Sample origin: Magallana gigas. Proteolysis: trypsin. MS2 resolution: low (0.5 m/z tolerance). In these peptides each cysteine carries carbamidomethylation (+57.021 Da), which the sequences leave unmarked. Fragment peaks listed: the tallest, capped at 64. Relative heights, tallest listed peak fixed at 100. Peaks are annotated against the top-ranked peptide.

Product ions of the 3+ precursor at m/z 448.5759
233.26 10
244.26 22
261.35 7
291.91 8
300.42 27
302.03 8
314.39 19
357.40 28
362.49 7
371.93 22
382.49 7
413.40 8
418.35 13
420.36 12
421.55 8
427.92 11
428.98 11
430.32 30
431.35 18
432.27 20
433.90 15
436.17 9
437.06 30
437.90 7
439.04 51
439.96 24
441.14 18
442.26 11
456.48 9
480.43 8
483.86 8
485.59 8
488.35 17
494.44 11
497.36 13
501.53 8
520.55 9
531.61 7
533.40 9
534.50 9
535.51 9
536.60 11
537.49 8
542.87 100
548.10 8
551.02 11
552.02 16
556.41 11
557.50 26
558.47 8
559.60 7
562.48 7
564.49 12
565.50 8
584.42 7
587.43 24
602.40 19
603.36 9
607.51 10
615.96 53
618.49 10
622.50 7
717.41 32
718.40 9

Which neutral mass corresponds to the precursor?
Result 1342.706 Da; calc: (m/z − 1.00728) × 3.

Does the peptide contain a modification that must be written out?
None.

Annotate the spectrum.
mz,ion
244.26,y_2
357.40,y_3
488.35,y_4
602.40,y_5
717.41,y_6
552.02,y_9(2+)
615.96,y_10(2+)
556.41,b_4
314.39,b_5(2+)
371.93,b_6(2+)
494.44,b_8(2+)
551.02,b_9(2+)
603.36,y_5 iso1
718.40,y_6 iso1

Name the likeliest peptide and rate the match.
LKQWADNMLPK (prob. 0.99)

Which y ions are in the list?
y2, y3, y4, y5, y6, y9 and y10.

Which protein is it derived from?
Dynamin-like GTPase OPA1, mitochondrial (CGI_10012557, K1QAA1), residues 689 to 699; it is shared, with other genes numbering 4.

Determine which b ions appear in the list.
b4, b5, b6, b8 and b9.

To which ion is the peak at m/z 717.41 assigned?
The ion at m/z 717.41 is y_6, corresponding to the last 6 residues (DNMLPK), charge 1+.